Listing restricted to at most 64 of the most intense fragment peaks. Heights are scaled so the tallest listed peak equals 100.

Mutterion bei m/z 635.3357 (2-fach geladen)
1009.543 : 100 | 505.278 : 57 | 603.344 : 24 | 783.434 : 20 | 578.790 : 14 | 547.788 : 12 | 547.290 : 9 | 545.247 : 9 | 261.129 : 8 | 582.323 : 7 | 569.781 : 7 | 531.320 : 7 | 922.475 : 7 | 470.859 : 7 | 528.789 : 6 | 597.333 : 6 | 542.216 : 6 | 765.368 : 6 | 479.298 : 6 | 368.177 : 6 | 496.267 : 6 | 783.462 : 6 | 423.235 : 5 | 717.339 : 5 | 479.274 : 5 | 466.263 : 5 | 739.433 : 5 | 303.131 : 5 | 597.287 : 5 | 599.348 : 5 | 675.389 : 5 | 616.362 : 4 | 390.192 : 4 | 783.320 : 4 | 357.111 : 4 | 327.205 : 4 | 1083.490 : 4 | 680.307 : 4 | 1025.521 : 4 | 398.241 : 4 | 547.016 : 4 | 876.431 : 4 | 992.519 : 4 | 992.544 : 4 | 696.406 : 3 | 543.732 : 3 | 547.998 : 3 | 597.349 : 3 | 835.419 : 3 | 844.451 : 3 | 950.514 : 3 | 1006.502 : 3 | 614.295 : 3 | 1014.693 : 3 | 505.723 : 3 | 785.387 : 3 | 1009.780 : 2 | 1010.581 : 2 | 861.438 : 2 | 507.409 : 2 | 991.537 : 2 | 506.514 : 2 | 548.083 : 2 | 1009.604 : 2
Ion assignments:
mz,ion
597.349,y5
696.406,y6
783.434,y7
1009.543,y9
505.278,y9^2+
578.790,y10^2+
261.129,b2
479.274,y4-NH3
991.537,y9-H2O
992.519,y9-NH3
496.267,y9-H2O^2+
569.781,y10-H2O^2+
1006.502,b9-H2O
423.235,int. THLA
First choice: IM[Oxidation]PESVTHLAR
Confidence: very strong, 99%
Competing matches: n/a
Calculated mass: 1268.6547 Da; Matched intensity: 49%; Bonds covered: 5 of 10; Source protein: 3-methylmercaptopropionyl-CoA dehydrogenase (BruAb2_0437, Q578S3); Residues: 571-581; Measured neutral mass: 1268.657 Da

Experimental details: The material is from Brucella abortus. The study characterises Mpc, a lipid transport complex with homology to the Mla and Pqi systems, in Brucella abortus, looking at its roles in envelope stress tolerance, macrophage survival and outer membrane vesicle lipid composition. This proteomics dataset is a Strep-tag pull-down of MpcA from a strain carrying chromosomal MpcA-StrepTag, used to identify its interaction partners. Sample conditions: material: cell lysate; extract: Strep-tag affinity pull-down of MpcA (MagStrep XT beads). Protease for the digest: trypsin. What were the spectra measured on? timsTOF Pro.